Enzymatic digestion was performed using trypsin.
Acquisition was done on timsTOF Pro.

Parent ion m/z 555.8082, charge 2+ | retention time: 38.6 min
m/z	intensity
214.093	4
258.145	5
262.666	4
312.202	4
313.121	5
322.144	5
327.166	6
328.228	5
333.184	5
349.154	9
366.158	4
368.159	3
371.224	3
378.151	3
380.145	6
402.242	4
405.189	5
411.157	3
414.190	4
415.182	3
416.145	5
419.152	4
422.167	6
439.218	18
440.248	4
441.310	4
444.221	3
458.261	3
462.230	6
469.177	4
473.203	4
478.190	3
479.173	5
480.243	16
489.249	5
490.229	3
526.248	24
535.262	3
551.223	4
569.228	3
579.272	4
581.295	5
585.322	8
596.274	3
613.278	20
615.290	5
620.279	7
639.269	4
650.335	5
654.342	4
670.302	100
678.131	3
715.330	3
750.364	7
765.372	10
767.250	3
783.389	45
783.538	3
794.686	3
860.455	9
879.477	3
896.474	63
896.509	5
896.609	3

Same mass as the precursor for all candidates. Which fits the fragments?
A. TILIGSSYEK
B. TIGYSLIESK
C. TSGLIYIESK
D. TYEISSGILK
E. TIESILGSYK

TILIGSSYEK, listed as A. Number of matched b and y ions: 8 for A, 1 for B, 0 for C, 0 for D and 1 for E.

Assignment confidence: 99%
What each peak is: y2-H2O at 258.145 | b3 at 328.228 | SYE internal at 380.145 | y3 at 439.218 | b4 at 441.310 | y4 at 526.248 | y5 at 613.278 | y6 at 670.302 | y7-H2O at 765.372 | y7 at 783.389 | y8 at 896.474